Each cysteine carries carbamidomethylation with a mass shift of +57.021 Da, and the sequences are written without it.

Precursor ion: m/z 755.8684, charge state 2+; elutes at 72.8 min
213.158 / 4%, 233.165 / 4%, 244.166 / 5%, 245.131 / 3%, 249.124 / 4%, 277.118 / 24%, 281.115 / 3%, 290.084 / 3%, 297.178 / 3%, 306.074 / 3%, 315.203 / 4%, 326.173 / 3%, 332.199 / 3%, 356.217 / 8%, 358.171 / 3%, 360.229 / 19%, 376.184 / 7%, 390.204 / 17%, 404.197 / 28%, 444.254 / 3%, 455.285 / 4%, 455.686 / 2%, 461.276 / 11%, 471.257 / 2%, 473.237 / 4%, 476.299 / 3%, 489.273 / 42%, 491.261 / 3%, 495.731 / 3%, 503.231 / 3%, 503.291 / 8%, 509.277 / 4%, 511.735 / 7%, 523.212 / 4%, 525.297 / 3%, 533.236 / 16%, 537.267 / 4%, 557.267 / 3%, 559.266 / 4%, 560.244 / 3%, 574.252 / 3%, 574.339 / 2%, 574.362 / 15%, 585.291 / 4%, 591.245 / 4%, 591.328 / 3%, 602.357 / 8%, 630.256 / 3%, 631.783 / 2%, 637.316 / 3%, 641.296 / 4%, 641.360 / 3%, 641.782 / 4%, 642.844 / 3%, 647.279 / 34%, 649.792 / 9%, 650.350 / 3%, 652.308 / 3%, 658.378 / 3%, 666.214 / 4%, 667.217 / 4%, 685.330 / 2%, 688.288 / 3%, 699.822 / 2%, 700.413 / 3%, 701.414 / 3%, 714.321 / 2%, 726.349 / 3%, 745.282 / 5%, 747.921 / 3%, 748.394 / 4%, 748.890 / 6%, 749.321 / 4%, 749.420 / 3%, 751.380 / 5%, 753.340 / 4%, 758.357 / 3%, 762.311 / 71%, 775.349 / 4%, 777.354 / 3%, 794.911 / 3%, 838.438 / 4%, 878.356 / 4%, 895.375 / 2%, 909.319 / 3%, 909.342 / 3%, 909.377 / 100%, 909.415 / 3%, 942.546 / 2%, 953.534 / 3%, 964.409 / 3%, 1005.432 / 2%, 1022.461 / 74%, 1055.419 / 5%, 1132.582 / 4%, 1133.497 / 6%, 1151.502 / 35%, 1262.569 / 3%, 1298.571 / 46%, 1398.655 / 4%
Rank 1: IVFELFDNECPK
Estimated probability: 99%
Chemical formula: C69H103N15O21S
Error: +3.2 ppm
Matched intensity: 71%
Bond coverage: 9 of 11
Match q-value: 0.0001
Annotated peaks: b2 (213.158) | y2 (244.166) | internal-FE-28 (249.124) | internal-FE (277.118) | b3 (360.229) | internal-VFE (376.184) | internal-FEL (390.204) | y3 (404.197) | a4 (461.276) | b4-18 (471.257) | b4 (489.273) | y8(2+) (511.735) | y4 (533.236) | internal-FELF (537.267) | a5 (574.362) | b5 (602.357) | y5-17 (630.256) | y5 (647.279) | y10(2+) (649.792) | y6-17 (745.282) | b6 (749.420) | y6 (762.311) | y7 (909.377) | y8-17 (1005.432) | y8 (1022.461) | y9-18 (1133.497) | y9 (1151.502) | y10 (1298.571)

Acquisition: Organism(s): Adineta vaga. Conditions of this sample: material: whole animal soluble protein extract. Digest: trypsin. Measured on timsTOF Pro.